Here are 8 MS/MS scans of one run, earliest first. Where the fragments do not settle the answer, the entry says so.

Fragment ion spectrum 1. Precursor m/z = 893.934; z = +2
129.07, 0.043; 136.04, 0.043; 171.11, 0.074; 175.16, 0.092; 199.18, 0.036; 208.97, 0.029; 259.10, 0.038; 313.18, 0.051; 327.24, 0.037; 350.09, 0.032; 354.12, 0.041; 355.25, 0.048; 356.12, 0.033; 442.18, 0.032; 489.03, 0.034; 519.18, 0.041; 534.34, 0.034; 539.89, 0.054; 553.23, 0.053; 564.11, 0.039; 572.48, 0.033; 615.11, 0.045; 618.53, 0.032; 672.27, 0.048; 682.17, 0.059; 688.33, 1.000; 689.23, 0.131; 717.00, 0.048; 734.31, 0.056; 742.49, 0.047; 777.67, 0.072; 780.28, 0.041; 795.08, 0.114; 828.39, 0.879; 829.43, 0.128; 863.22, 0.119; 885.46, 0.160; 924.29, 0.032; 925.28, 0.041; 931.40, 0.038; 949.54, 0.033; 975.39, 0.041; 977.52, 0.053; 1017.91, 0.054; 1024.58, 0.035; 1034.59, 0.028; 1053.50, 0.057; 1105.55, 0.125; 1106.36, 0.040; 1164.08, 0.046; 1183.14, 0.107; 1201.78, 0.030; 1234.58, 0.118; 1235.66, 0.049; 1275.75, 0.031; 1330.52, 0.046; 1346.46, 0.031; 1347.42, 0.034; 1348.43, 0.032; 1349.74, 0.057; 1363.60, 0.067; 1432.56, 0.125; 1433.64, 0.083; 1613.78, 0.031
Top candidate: VVRSYEELEENYTR
Probability correct: 0.99
Mods: none | Bond coverage: 8 of 13 | Observed mass: 1785.853 Da
Peak identities: imm(Y) 136.04, a2 171.11, y1 175.16, b2 199.18, y2-NH3 259.10, a3 327.24, b3 355.25, b4 442.18, y4 553.23, y5 682.17, y11 2+ 717.00, b6 734.31, y12 2+ 795.08, b7 863.22, y8 1053.50, b9 1105.55, b9 isotope 1106.36, b10 1234.58, b10 isotope 1235.66, b11-H2O 1330.52, y11 1432.56, y11 isotope 1433.64

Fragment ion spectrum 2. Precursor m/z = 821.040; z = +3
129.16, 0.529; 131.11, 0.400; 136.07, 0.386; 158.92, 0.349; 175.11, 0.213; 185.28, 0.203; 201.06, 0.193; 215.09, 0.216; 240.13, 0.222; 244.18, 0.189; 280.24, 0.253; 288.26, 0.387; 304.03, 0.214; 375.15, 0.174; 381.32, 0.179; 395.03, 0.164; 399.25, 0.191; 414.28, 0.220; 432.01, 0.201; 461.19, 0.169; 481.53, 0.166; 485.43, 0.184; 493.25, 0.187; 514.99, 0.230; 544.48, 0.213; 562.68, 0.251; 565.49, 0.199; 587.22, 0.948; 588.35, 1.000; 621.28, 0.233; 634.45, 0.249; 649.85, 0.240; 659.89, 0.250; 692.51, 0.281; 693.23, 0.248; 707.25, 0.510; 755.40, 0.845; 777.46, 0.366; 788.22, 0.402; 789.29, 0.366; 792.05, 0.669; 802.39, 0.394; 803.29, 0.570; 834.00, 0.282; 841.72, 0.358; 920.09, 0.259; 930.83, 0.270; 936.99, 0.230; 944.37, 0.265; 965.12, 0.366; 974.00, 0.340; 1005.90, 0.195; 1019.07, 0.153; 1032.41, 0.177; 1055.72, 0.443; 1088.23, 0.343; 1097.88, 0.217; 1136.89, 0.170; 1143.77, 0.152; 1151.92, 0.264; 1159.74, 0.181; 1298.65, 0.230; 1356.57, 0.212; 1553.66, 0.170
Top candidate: SAEYSIEKPM[Oxidation]EIM[Oxidation]DQDKQMR
Probability correct: 0.50
Runners-up: SAEYSIEKPMEIM[Oxidation]DQDKQM[Oxidation]R (prob. 0.30); SAEYSIEKPM[Oxidation]EIMDQDKQM[Oxidation]R (prob. 0.05)
Observed mass: 2460.098 Da
Peak identities (best match): a2 131.11, imm(Y) 136.07, b2 158.92, y1 175.11, b3 288.26, y12 2+ 777.46, y19 3+ 792.05, y13 2+ 841.72, y18 2+ 1151.92, y12 1553.66

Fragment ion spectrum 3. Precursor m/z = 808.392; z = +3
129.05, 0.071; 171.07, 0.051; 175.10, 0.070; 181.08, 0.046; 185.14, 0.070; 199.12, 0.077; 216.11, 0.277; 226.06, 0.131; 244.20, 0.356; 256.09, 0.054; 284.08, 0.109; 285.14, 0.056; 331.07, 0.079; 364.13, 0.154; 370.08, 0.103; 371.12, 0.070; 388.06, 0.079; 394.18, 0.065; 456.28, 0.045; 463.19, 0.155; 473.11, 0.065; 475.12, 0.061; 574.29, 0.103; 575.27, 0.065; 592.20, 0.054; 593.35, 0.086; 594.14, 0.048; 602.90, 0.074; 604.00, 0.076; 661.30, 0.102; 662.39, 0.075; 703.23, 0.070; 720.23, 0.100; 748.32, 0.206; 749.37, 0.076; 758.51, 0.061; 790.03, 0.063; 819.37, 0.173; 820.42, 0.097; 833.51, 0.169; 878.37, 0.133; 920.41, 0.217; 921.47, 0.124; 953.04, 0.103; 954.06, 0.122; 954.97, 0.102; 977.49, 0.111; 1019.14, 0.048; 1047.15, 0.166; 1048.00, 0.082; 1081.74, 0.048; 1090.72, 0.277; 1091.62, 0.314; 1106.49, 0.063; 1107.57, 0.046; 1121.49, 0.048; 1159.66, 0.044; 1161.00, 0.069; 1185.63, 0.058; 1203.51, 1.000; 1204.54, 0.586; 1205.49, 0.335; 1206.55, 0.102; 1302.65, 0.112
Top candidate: NESGIQEPEHVPWTASSGTAGIR
Probability correct: 0.99
Mods: none | Bond coverage: 15 of 22 | Species: Xenopus laevis | Observed mass: 2422.154 Da
Peak identities: y1 175.10, a2 216.11, b2-H2O 226.06, b2 244.20, b3 331.07, b4-H2O 370.08, b4 388.06, y6 574.29, y7 661.30, y14 2+ 720.23, y8 748.32, y8 isotope 749.37, y9 819.37, y9 isotope 820.42, y16 2+ 833.51, y10 920.41, y10 isotope 921.47, y18-H2O 2+ 953.04, b18 2+ 954.06, y20 2+ 1047.15, y21 2+ 1090.72, y11 1106.49, y11 isotope 1107.57, b10 1121.49, y12-H2O 1185.63, y12 1203.51, y12 isotope 1204.54, y13 1302.65

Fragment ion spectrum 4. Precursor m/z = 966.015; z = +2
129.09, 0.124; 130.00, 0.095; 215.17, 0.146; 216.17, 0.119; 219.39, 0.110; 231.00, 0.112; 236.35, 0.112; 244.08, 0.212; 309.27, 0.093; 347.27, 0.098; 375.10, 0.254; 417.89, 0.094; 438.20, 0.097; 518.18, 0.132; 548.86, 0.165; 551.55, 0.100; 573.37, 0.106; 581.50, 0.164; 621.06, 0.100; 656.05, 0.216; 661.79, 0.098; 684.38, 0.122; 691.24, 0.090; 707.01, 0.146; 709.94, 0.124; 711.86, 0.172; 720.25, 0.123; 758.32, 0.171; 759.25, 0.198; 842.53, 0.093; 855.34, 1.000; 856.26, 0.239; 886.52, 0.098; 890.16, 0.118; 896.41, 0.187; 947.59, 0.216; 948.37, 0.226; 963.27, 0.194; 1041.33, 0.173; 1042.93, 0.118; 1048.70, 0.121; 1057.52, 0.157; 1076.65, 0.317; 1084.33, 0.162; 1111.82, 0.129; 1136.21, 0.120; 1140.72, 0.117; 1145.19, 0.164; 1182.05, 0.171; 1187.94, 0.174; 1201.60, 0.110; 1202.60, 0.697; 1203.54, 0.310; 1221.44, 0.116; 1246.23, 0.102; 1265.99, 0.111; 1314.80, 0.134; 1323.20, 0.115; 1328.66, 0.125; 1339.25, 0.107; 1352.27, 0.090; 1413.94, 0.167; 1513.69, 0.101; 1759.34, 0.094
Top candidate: TLASENIPHLPPGGELASK
Probability correct: 0.90
Mods: none | Bond coverage: 6 of 18 | Observed mass: 1930.015 Da
Peak identities: y1-H2O 129.09, b2 215.17, y8 758.32, y9 855.34, y9 isotope 856.26, b9 963.27, b10 1076.65, y12 1202.60, y12 isotope 1203.54, b15 1513.69

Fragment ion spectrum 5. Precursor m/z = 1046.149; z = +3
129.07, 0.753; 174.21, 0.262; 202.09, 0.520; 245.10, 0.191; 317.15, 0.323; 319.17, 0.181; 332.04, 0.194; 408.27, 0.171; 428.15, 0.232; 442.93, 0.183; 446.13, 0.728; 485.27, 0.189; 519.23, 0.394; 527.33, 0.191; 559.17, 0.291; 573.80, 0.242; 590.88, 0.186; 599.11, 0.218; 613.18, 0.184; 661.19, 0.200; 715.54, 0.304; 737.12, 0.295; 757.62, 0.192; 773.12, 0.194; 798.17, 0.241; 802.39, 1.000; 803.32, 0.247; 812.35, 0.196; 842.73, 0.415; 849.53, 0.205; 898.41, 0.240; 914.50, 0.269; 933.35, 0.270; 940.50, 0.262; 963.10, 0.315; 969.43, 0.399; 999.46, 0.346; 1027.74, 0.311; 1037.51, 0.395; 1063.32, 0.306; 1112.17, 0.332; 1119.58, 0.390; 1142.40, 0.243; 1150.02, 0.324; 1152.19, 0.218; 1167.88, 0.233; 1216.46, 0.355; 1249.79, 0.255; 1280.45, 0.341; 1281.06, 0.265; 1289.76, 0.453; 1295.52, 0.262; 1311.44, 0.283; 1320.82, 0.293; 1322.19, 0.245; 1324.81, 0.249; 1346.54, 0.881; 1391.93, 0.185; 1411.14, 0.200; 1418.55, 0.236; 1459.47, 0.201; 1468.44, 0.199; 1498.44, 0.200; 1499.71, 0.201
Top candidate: NSDEIQNIVEETKLSDSDTSEPSVAEDGK
Probability correct: 0.90
Mods: none | Bond coverage: 13 of 28 | Observed mass: 3135.425 Da
Peak identities: y1-H2O 129.07, b2 202.09, b3 317.15, y3 319.17, b4-H2O 428.15, b4 446.13, y5 519.23, b5 559.17, y13 2+ 661.19, y8 802.39, y8 isotope 803.32, b8 914.50, y18 2+ 933.35, y21 2+ 1112.17, y11 1119.58, b10 1142.40, b22 2+ 1216.46, y24-NH3 2+ or y24-H2O 2+ 1281.06, y24 2+ 1289.76, y25 2+ 1346.54, y26 2+ 1411.14, y14-H2O 1418.55, y27 2+ 1468.44

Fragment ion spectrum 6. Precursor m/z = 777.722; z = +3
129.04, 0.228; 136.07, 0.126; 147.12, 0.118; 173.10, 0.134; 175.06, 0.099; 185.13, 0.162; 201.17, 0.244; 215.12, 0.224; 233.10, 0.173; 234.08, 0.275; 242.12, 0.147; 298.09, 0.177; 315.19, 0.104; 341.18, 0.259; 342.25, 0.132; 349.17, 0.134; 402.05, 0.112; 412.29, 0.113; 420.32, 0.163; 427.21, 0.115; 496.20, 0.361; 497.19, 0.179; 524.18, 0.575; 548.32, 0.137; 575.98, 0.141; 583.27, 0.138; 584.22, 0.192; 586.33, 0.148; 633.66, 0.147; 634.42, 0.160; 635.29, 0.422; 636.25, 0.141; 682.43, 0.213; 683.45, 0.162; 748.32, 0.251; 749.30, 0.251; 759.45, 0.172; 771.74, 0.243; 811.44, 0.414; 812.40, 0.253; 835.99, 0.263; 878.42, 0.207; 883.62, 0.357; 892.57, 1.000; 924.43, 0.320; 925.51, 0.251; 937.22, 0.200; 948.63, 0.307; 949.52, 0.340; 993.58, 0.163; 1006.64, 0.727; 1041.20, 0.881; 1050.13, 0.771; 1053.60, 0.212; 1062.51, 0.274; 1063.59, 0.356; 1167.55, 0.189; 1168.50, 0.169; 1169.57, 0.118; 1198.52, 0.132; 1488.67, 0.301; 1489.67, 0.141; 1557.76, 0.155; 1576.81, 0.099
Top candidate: LSDAHPSTIATSMRDSLIDSLT
Probability correct: 0.99
Mods: none | Bond coverage: 10 of 21 | Species: Xenopus laevis | Observed mass: 2330.144 Da
Peak identities: a2 173.10, b2 201.17, y2-H2O 215.12, y2 233.10, b3-H2O 298.09, a5 496.20, b5 524.18, y5 548.32, y10 2+ 575.98, y7 748.32, precursor-H2O 3+ 771.74, b16 2+ 835.99, b17-H2O 2+ 883.62, b17 2+ 892.57, b18 2+ 948.63, b10 993.58, b19 2+ 1006.64, b20-H2O 2+ 1041.20, b20 2+ 1050.13

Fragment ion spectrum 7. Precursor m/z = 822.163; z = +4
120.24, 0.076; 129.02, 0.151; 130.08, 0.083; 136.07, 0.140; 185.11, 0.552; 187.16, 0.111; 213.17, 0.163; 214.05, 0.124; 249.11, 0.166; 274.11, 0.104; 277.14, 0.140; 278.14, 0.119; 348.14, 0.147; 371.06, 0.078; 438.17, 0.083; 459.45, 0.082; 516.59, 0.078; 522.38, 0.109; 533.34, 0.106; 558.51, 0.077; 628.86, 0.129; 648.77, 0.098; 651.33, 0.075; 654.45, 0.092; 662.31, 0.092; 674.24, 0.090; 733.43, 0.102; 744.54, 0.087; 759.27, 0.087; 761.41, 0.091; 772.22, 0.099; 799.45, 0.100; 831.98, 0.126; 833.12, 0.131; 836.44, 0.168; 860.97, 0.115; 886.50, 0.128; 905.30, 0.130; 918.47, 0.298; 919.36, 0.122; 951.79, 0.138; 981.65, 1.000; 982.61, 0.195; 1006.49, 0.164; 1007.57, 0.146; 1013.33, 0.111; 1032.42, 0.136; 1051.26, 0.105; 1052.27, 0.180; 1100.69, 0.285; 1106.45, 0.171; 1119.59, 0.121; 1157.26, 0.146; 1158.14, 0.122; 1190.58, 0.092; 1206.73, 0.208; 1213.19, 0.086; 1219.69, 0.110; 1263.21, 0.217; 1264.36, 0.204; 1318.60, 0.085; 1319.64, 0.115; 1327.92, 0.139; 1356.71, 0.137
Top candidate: VLSGEFQIVNPHLMKDLTEQGLWNEEMK
Probability correct: 0.99
Mods: none | Bond coverage: 8 of 27 | Observed mass: 3284.623 Da
Peak identities: imm(F) 120.24, y1-H2O 129.02, a2 185.11, b2 213.17, a7 733.43, b7 761.41, y6 836.44, y14 2+ 860.97, b16 2+ 905.30, y8 1006.49, y19 2+ 1157.26, y20 2+ 1206.73, y21 2+ 1263.21

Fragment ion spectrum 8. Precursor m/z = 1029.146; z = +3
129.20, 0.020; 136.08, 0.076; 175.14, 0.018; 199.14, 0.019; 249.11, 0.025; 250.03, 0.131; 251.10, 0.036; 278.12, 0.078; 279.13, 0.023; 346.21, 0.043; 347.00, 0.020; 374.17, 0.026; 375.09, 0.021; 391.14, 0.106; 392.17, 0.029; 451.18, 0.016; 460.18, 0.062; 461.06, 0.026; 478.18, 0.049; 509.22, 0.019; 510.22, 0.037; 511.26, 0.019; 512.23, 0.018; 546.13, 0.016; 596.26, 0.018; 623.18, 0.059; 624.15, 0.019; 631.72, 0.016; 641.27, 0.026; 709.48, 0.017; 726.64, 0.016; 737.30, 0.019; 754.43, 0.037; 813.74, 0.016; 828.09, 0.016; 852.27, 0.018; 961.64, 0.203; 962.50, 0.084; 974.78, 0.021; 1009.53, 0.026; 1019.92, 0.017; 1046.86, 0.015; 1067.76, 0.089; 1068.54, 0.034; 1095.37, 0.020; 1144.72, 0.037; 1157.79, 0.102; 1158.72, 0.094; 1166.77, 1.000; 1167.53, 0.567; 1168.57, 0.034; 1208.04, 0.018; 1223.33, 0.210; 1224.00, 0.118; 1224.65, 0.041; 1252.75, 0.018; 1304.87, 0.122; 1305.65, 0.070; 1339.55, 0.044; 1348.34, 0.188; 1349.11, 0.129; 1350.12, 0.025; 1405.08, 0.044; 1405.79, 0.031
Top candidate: NYLSYLPTPDYSAFETEIMRNEFER
Probability correct: 0.90
Mods: none | Bond coverage: 7 of 24 | Species: Xenopus laevis | Observed mass: 3084.416 Da
Peak identities: imm(Y) 136.08, a2 250.03, b2 278.12, b3-NH3 374.17, b3 391.14, b3 isotope 392.17, b4-H2O 460.18, b4 478.18, b5-H2O 623.18, b5-H2O isotope 624.15, b5 641.27, b6 754.43, y15 2+ 961.64, y17 2+ 1067.76, y19-H2O 2+ or y19-NH3 2+ 1157.79, y19 2+ 1166.77, y20 2+ or y9 1223.33, y21 2+ 1304.87, y22 2+ 1348.34

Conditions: Organism(s): Xenopus laevis. Experimental condition: material: egg extract; extract: biotinylated H3.3 N-terminal tail peptide pull-down, streptavidin beads. The digestion used trypsin. How were the spectra acquired? On Orbitrap Fusion, using HCD. Low-resolution MS/MS; allow 0.5 m/z on fragment masses.